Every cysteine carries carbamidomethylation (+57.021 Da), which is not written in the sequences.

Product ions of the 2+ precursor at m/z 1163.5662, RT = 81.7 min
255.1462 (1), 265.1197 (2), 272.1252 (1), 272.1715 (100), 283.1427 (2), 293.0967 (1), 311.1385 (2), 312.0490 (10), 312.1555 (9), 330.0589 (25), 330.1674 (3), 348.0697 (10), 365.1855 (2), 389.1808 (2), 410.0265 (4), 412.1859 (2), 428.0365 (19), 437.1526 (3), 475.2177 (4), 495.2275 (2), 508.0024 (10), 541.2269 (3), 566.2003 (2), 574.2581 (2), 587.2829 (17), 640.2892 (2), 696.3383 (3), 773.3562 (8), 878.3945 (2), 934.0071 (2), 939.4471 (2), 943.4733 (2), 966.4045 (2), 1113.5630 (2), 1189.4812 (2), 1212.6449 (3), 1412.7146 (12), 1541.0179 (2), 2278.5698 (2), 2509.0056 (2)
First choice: LIDDGDDAVAEVLNLWPEADR
How sure: 0.90
Modified residues: none; Molecular formula: C101H156N26O37; Calculated mass: 2325.1125 Da; Error: +2.3 ppm; Bond coverage: 5 of 20; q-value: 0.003; Observed mass: 2325.118 Da; Residues whose order the peaks leave open: L1-V9, A10-E11, L13-L15, P17-R21
Matched peaks:
- 587.2829: y5
- 773.3562: y6
- 1113.5630: y9
- 1212.6449: y10
- 1412.7146: y12

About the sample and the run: Proteins were cut into peptides with trypsin.